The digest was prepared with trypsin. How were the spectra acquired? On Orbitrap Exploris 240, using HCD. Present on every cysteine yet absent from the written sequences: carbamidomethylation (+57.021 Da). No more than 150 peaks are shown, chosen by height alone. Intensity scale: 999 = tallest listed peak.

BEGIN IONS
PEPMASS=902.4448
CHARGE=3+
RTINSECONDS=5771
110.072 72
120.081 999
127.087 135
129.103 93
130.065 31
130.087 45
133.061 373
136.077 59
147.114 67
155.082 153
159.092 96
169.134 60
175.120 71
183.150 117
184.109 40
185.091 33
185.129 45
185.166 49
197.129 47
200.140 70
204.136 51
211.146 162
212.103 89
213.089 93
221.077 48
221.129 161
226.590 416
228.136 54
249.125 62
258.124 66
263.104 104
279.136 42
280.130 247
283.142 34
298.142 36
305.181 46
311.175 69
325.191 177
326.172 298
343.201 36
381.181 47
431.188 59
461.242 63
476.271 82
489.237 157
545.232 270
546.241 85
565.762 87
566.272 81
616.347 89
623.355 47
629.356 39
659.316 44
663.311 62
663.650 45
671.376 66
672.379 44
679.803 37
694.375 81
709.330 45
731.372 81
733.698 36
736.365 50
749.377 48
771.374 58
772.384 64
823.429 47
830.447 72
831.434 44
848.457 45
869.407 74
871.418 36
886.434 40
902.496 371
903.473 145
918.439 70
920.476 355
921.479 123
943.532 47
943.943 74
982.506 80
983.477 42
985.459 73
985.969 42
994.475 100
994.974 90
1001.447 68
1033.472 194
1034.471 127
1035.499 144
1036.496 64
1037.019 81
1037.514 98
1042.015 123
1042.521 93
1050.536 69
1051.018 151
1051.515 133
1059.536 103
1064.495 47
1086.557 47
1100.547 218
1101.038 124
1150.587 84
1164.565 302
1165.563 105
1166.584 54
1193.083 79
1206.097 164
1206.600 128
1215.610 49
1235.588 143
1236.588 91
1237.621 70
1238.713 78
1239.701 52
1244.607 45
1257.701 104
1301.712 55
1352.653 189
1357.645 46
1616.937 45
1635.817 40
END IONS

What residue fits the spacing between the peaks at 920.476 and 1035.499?
The difference is 115.023, which corresponds to aspartate (D), residue mass 115.027.

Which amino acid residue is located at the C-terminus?
Lysine (K)

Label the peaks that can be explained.
147.114 [y1 +K]; 476.271 [y4 +SEL]; 623.355 [y5 +F]; 694.375 [y6 +A]; 823.429 [y7 +E]; 920.476 [y8 +P]; 1035.499 [y9 +D]; 1164.565 [y10 +E]; 1235.588 [y11 +A]; 213.089 [b2 +DP]; 326.172 [b3 +L]; 489.237 [b4 +Y]; 771.374 [b8]; 918.439 [b9 +F]; 1033.472 [b10 +D]; 1357.645 [b13 +PLN]; 129.103 [y1-H2O]; 130.087 [y1-NH3]; 994.475 [y18-H2O^2]; 1100.547 [y21-NH3^2]; 185.091 [a2]; 461.242 [a4]; 212.103 [internal-PGG]; 280.130 [internal-PEA-H2O]; 283.142 [internal-PGGA]; 298.142 [internal-PEA]; 325.191 [internal-PLN]; 120.081 [Imm-F]; 136.077 [Imm-Y]; 921.479 [y8 isotope]; 994.974 [y18-H2O^2 isotope]; 1034.471 [b10 isotope]; 1036.496 [y9 isotope]; 1165.563 [y10 isotope]; 1236.588 [y11 isotope]

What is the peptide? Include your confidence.
DPLYPGGAFDPLNLAEDPEAFSELK (very strong)

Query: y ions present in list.
y1, y4, y5, y6, y7, y8, y9, y10 and y11.

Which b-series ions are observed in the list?
b2, b3, b4, b8, b9, b10 and b13.

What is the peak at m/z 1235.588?
m/z 1235.588 is assigned as y11, that is, the last 11 residues (AEDPEAFSELK), charge 1+.